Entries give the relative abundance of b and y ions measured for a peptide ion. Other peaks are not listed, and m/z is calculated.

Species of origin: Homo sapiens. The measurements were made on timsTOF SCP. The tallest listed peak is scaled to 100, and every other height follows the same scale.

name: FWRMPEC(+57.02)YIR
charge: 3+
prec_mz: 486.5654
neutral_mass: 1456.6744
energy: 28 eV
masses: [288.203, 359.678, 451.266, 490.256, 562.771, 611.297, 655.810, 837.392]
heights: [81, 87, 34, 29, 91, 100, 87, 60]
annotation: ["y(2)", "b(5)++", "y(3)", "b(3)", "y(8)++", "y(4)", "y(9)++", "y(6)"]

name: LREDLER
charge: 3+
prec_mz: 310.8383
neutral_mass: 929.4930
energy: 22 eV
masses: [270.192, 304.162, 399.235, 409.212, 417.246, 514.262, 532.273, 661.315]
heights: [62, 57, 76, 77, 54, 100, 29, 23]
annotation: ["b(2)", "y(2)", "b(3)", "y(6)++", "y(3)", "b(4)", "y(4)", "y(5)"]

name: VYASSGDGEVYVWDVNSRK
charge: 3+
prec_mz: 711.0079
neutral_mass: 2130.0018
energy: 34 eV
masses: [263.139, 334.176, 390.246, 452.735, 504.289, 603.357, 718.384, 726.367, 783.881, 855.908, 866.353, 899.424, 904.464, 934.942, 1003.532, 1016.474]
heights: [45, 44, 62, 74, 43, 46, 32, 56, 30, 41, 28, 64, 36, 59, 34, 100]
annotation: ["b(2)", "b(3)", "y(3)", "y(7)++", "y(4)", "y(5)", "y(6)", "y(12)++", "y(13)++", "y(15)++", "b(9)", "y(16)++", "y(7)", "y(17)++", "y(8)", "y(18)++"]